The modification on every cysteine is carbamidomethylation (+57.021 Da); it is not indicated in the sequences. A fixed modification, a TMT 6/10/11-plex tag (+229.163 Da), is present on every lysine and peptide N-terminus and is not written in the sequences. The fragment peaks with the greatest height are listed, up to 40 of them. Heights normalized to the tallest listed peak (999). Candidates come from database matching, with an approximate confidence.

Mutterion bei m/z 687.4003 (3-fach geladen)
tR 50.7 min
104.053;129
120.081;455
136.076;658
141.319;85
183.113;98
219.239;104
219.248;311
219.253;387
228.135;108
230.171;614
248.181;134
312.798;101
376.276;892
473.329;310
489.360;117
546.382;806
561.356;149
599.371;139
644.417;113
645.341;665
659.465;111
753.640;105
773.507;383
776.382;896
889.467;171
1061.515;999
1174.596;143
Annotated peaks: 376.276 is y1 +K | 489.360 is y2 +L | 546.382 is y3 +G | 659.465 is y4 +L | 773.507 is y5 +N | 645.341 is b4 | 776.382 is b5 +M | 889.467 is b6 +I | 1061.515 is b8 +GD | 1174.596 is b9 +I | 228.135 is internal IN | 104.053 is M immonium | 230.171 is whole tag
Potential peptides:
  SAEQMIGDIINLGLK: secure
Chemical formula: C85[13C]8H160N20[15N]2O27S
Calculated mass: 2059.1753 Da
Mass error: +1.8 ppm
Source protein: Synemin (SYNM, O15061)
Location: 721-735
Taxon: Homo sapiens

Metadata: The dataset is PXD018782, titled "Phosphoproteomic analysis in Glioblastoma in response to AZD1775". Origin (species): Homo sapiens. Proteins were cut into peptides with trypsin. Ion dissociation was performed by HCD.